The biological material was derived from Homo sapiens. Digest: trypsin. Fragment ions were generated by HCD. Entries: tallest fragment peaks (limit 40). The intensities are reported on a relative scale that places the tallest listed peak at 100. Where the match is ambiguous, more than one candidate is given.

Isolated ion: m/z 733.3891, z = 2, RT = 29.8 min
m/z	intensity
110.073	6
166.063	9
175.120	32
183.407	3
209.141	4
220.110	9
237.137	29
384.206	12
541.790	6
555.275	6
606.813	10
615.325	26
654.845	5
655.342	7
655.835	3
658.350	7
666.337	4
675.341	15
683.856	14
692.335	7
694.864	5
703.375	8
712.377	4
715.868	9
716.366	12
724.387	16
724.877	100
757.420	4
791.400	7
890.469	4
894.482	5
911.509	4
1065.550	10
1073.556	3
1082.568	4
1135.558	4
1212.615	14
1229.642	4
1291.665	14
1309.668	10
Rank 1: VHFGNHVVMNRR (confidence 0.99)
Modifications: none
Chemical formula: C63H100N24O15S
Calculated mass: 1464.7521 Da
Precursor error: +7.9 ppm
Bonds covered: 9 of 11
Source protein: Galactoside-binding soluble lectin 13 (LGALS13, Q9UHV8)
Organism: Homo sapiens
Neutral mass: 1464.764 Da
Residues whose order the peaks leave open: G4-N5, M9-N10
Ion assignments:
imm. H 110.07
y1 175.12
a2 209.14
b2 237.14
b3 384.21
y9 2+ 541.79
b5 555.28
y10-NH3 2+ 606.81
y10 2+ 615.33
y5-NH3 658.35
y11-NH3 2+ 675.34
y11 2+ 683.86
b6 692.34
prec-H2O 2+ 724.39
prec-NH3 2+ 724.88
y6-NH3 757.42
b7 791.40
b8 890.47
y7-NH3 894.48
y7 911.51
y9-NH3 1065.55
y9 1082.57
b10 1135.56
y10-NH3 1212.62
y10 1229.64
b11 1291.67